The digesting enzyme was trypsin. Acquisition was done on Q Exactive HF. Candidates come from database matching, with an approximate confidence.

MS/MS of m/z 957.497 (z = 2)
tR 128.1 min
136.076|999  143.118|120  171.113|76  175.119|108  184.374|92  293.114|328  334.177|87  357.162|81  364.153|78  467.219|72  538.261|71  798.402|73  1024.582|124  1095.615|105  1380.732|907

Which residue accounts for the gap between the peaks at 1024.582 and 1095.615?
Peak-to-peak difference 71.033; matches alanine (A), residue mass 71.037.

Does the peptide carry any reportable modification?
No modifications to list.

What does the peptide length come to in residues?
17 residues.

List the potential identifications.
1. GIYEAPGMALLFIAYER 99%

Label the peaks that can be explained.
175.119 = y1; 467.219 = y3; 538.261 = y4; 798.402 = y6; 1024.582 = y8; 1095.615 = y9; 1380.732 = y12; 171.113 = b2; 334.177 = b3; 143.118 = a2; 293.114 = internal YE; 364.153 = internal YEA; 136.076 = Imm-Y

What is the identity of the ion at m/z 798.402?
It is y6 at m/z 798.402: the last 6 residues (FIAYER), charge 1+.

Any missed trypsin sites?
There are none.

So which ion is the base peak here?
m/z 136.076 corresponds to Imm-Y, i.e. the immonium ion of tyrosine.